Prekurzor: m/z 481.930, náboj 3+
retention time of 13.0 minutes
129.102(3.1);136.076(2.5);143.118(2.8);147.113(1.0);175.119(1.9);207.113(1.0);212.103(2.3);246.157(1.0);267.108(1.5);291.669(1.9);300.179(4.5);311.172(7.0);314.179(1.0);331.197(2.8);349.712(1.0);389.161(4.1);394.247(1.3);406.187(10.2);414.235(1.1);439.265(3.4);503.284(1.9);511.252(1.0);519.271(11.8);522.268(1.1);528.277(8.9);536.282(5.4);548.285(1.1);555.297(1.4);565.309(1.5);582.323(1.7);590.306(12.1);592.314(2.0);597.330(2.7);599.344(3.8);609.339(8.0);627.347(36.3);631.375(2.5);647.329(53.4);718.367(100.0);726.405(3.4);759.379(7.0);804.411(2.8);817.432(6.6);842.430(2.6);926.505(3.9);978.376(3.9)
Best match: TSKPNVVAGAIC(cam)AR
Match probability: 99%
Molecular formula: C60H106N20O19S
Calculated monoisotopic mass: 1442.7664 Da
Matched intensity: 79%
Bonds covered: 10 of 13
Protein match: Uncharacterized protein (PPAR00522_LOCUS380, A0A7S0UM43)
Location: 107-120
Observed mass: 1442.768 Da
Labelled peaks: 718.367 is y7, 647.329 is y6, 627.347 is b6, 590.306 is y5, 519.271 is y4, 406.187 is y3, 528.277 is b5, 609.339 is b6-H2O, 311.172 is internal PNV, 817.432 is y8, 389.161 is y3-NH3, 439.265 is internal KPNV, 212.103 is internal PN, 175.119 is y1, 414.235 is b4, 246.157 is y2, 314.179 is b6^2, 511.252 is b5-NH3

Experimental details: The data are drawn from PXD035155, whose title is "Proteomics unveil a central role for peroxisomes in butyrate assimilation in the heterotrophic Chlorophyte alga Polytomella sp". The sample was obtained from Polytomella sp. SAG 198.80. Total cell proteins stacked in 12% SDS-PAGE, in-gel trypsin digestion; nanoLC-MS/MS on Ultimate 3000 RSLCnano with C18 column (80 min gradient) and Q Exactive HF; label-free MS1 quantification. Sample details: strain: SAG 198.80; material: cells; medium: HAP medium with acetate (1 gC/L); time: exponential growth phase. Protease used: trypsin. Spectra from Q Exactive HF.